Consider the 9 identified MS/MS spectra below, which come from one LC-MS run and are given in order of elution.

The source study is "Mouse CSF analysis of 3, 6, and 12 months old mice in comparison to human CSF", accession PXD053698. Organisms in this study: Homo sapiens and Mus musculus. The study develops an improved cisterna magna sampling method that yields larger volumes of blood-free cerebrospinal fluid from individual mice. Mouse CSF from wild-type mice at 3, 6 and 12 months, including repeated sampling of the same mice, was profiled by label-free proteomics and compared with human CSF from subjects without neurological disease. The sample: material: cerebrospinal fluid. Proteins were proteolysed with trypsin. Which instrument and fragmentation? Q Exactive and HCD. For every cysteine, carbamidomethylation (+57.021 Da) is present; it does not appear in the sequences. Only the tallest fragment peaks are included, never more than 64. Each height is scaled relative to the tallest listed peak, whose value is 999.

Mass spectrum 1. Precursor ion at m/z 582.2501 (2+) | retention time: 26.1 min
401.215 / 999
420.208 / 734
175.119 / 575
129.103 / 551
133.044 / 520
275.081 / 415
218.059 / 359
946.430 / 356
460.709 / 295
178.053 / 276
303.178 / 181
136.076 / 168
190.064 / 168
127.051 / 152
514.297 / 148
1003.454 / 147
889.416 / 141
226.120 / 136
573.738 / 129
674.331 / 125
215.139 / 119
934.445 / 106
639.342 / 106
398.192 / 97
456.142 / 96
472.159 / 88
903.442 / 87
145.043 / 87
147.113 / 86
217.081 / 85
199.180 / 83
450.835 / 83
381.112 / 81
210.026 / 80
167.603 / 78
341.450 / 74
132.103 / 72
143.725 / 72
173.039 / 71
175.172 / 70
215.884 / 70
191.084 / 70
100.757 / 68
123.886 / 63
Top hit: CGGGGTCIPER - 0.99
PTMs: only the fixed ones
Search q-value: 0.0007
Protein's organism: Mus musculus
Identified fragments:
y1	175.12
y3	401.22
y4	514.30
y5	674.33
y8	889.42
y9	946.43
y10	1003.45
b2	218.06
b3	275.08
b6-H2O	472.16
a1	133.04
a2	190.06
precursor-NH3^2+	573.74

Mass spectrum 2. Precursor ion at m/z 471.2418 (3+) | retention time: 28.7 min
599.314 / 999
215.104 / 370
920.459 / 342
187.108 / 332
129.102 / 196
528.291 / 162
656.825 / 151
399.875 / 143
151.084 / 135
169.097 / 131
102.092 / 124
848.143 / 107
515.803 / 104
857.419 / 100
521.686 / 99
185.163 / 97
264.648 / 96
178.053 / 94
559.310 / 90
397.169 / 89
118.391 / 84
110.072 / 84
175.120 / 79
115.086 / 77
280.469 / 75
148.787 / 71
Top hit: VDPSRPMTPQQR - 0.90
PTMs: none
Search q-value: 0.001
Protein's organism: Mus musculus
Identified fragments:
y1	175.12
y4	528.29
y4^2+	264.65
y10^2+	599.31
y11^2+	656.83
b2	215.10
a2	187.11

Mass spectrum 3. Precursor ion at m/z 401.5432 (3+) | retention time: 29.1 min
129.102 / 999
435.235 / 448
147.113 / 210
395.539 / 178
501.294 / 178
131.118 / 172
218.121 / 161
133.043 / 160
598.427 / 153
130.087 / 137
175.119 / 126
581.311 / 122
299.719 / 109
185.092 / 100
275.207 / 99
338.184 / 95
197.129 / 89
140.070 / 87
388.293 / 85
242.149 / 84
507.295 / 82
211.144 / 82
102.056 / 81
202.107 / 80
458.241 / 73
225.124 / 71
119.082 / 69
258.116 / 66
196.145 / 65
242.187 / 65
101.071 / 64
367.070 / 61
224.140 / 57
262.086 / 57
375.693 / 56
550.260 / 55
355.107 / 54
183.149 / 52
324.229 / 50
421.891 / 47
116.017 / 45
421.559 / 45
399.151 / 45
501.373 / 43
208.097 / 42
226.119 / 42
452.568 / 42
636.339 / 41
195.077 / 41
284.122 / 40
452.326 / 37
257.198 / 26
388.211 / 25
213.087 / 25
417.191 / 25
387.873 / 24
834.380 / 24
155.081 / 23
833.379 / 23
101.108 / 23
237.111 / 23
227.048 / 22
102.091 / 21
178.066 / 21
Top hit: QLKPGEDPYR - 0.99
PTMs: none
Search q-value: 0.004
Protein's organism: Mus musculus
Identified fragments:
y1	175.12
y2	338.18
y3	435.24
y3^2+	218.12
y4	550.26
y7	833.38
y7^2+	417.19
b2	242.15
b2-H2O	224.14
b2-NH3	225.12
b5-NH3	507.30
b6-NH3	636.34
b7-H2O^2+	375.69
a1	101.07
precursor-H2O^3+	395.54
int. PGE	284.12
int. PGED	399.15
imm K	101.11
imm E	102.06
y7 iso1	834.38

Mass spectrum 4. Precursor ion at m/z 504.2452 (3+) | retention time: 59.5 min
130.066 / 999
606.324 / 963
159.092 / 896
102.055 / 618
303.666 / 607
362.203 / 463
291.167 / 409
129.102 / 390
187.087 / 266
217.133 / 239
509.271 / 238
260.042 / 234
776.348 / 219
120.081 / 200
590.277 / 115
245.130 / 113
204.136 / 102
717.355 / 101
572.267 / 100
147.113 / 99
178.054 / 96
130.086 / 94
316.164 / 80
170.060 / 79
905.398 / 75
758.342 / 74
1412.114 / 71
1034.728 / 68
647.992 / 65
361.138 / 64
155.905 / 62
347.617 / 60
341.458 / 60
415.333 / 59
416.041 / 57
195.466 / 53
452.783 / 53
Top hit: KTSEGSWEPFASGK - 0.99
PTMs: none
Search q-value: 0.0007
Protein's organism: Mus musculus
Identified fragments:
y1	147.11
y2	204.14
y3	291.17
y4	362.20
y5	509.27
y6	606.32
y6^2+	303.67
b3^2+	159.09
b6	590.28
b7	776.35
b8	905.40
y1-H2O	129.10
y1-NH3	130.09
y7-H2O	717.36
b6-H2O	572.27
b7-H2O	758.34
int. PF-CO	217.13
int. PF	245.13
int. PFA	316.16
int. SEGS	361.14
imm E	102.06
imm F	120.08

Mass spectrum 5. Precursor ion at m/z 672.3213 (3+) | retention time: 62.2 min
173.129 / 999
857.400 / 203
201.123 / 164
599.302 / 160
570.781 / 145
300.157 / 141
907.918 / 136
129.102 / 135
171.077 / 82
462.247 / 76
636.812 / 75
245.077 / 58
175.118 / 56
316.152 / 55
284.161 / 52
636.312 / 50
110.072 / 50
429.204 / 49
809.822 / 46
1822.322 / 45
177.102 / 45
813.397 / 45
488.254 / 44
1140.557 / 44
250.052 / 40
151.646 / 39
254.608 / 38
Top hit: SLDEEAVKEDNSVHWTR - 0.90
PTMs: none
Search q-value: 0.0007
Protein's organism: Mus musculus
Identified fragments:
y1	175.12
y3	462.25
y4	599.30
y4^2+	300.16
y10^2+	636.31
y15^2+	907.92
b2	201.12
b3	316.15
a2	173.13
int. DE	245.08
imm H	110.07
y10^2+ iso1	636.81

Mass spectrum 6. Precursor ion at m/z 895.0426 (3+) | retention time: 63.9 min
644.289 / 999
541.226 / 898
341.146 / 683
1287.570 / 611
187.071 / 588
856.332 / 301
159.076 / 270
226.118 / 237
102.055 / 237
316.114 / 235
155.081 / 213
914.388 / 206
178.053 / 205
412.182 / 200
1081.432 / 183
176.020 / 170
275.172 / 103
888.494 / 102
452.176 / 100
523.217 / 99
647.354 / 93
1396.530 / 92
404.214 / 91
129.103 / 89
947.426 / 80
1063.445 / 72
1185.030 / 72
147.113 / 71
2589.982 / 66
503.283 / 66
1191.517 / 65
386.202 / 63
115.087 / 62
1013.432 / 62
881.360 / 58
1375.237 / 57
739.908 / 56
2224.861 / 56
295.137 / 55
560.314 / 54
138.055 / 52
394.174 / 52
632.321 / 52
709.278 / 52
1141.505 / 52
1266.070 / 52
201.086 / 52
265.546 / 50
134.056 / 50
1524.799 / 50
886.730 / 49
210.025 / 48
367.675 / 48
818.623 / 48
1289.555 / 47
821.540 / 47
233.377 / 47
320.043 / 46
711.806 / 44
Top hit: DAEPGADAEPGADAEPGADDAEEVEQK - 0.90
PTMs: none
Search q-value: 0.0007
Protein's organism: Mus musculus
Identified fragments:
y1	147.11
y2	275.17
y3	404.21
y4	503.28
y5	632.32
y8	947.43
y12	1287.57
y12^2+	644.29
b2	187.07
b3	316.11
b6	541.23
b9	856.33
y1-H2O	129.10
y3-H2O	386.20
b5-H2O	452.18
b6-H2O	523.22
b8-H2O	709.28
a2	159.08
int. PG	155.08
int. AE	201.09
int. PGA	226.12
int. PGAD	341.15
int. PGADA	412.18
imm E	102.06

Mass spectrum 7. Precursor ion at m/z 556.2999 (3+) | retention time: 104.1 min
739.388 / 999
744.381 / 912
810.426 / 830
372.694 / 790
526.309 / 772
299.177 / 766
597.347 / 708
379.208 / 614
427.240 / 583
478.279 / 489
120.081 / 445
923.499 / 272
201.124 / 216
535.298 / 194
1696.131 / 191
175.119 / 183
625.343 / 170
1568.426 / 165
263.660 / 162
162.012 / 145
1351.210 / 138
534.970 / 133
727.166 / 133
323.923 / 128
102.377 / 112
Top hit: RAAQVAM(ox)IANFVGFR - 0.99
PTMs: oxidation on M7
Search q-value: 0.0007
Protein's organism: Mus musculus
Identified fragments:
y1	175.12
y3	379.21
y4	478.28
y5	625.34
y6	739.39
y7	810.43
y8	923.50
b4	427.24
b5	526.31
b5^2+	263.66
b6	597.35
b7	744.38
b7^2+	372.69
precursor-CH4SO^3+	534.97
imm F	120.08

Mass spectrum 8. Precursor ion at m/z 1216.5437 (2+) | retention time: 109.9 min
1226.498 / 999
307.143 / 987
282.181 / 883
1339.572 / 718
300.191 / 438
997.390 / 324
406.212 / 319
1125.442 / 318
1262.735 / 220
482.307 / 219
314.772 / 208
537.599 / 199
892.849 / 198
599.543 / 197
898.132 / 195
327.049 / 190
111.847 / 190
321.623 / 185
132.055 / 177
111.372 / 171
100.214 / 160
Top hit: LSVLCQDNYLTQDSEEMVCK - 0.90
PTMs: only the fixed ones
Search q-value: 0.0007
Protein's organism: Mus musculus
Identified fragments:
y2	307.14
y3	406.21
y8	997.39
y9	1125.44
y10	1226.50
y11	1339.57
b3	300.19
b3-H2O	282.18

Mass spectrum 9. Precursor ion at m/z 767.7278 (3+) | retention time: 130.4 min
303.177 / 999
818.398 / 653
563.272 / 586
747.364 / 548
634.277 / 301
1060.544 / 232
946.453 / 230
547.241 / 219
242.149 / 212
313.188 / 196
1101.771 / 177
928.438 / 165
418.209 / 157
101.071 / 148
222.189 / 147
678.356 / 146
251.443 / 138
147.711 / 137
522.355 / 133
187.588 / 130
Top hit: IALMGHSFGGATVLQALSEDQR - 0.90
PTMs: none
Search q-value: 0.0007
Protein's organism: Mus musculus
Identified fragments:
y2	303.18
y3	418.21
y4	547.24
y5	634.28
y6	747.36
y7	818.40
y8	946.45
b14^2+	678.36
y8-H2O	928.44
b12-H2O^2+	563.27
int. LQ	242.15
int. LQA	313.19
imm Q	101.07